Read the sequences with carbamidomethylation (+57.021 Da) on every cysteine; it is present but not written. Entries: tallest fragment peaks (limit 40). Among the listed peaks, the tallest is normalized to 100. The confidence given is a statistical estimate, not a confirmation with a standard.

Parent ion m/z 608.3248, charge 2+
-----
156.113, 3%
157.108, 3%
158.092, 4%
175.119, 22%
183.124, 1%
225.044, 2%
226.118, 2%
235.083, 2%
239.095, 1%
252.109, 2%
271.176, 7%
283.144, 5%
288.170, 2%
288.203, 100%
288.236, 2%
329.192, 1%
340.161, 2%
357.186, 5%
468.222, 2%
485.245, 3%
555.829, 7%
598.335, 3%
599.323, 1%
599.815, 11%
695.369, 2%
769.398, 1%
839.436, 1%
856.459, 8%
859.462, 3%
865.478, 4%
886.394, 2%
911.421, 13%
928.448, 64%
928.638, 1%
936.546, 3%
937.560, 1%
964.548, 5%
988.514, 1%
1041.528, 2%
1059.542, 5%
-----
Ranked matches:
1) RAEAEALTQAR, 55%
Neutral mass: 1214.635 Da
Peak identities: y1 (175.12), p-17^2+ (599.82), y10 (1059.54), b3 (357.19), y1-17 (158.09), y8 (859.46), y1-18 (157.11), b3-17 (340.16), b10 (1041.53), p-18^2+ (599.32), y9 (988.51), a3 (329.19)

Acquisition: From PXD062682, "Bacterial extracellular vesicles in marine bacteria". Sample conditions: organism: marine metagenome; setting: surface seawater, about 6 m depth, South Pacific Ocean. Cleaved with trypsin. The spectra come from Q Exactive HF, and fragmentation was by HCD.